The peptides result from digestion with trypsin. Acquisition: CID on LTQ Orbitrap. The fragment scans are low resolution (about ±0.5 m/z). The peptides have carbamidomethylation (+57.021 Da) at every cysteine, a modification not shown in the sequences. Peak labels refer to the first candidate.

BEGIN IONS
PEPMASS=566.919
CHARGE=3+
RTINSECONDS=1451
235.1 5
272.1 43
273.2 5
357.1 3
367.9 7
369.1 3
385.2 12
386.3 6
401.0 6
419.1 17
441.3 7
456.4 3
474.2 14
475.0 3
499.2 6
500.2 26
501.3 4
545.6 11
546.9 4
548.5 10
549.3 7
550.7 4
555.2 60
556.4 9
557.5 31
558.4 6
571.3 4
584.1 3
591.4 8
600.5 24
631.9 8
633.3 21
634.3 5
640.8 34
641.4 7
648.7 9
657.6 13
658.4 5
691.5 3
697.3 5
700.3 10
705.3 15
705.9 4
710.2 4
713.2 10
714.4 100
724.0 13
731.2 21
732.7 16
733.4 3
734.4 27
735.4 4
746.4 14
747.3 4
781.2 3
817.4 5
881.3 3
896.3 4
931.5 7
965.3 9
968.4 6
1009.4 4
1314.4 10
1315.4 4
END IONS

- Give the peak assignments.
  {"272.1": "y2 +PR", "385.2": "y3 +I", "500.2": "y4 +D", "571.3": "y5 +A", "734.4": "y6 +Y", "881.3": "y7 +M[Oxidation]", "441.3": "y7++", "968.4": "y8 +S", "548.5": "y9++ +Q", "640.8": "y11++ +PS", "732.7": "y13++ +PS", "235.1": "b2 +M[Oxidation]S", "419.1": "b4 +PS", "731.2": "b7 +PSQ", "965.3": "b9 +SM[Oxidation]", "600.5": "b11++ +YA", "1314.4": "b12 +D", "657.6": "b12++", "714.4": "b13++ +I", "724.0": "y13-H2O++", "713.2": "b7-H2O", "357.1": "b7-H2O++", "474.2": "b9-H2O++", "648.7": "b12-H2O++", "705.3": "b13-H2O++", "501.3": "y4 13C", "735.4": "y6 13C", "1315.4": "b12 13C"}

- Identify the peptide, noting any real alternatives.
  M[Oxidation]SPSPSQSM[Oxidation]YADIPR, firm

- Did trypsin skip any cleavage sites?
  The peptide contains none.

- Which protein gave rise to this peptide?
  Root phototropism protein 3 (RPT3, Q9FMF5), residues 471 to 485; it is shared, with other genes numbering 3.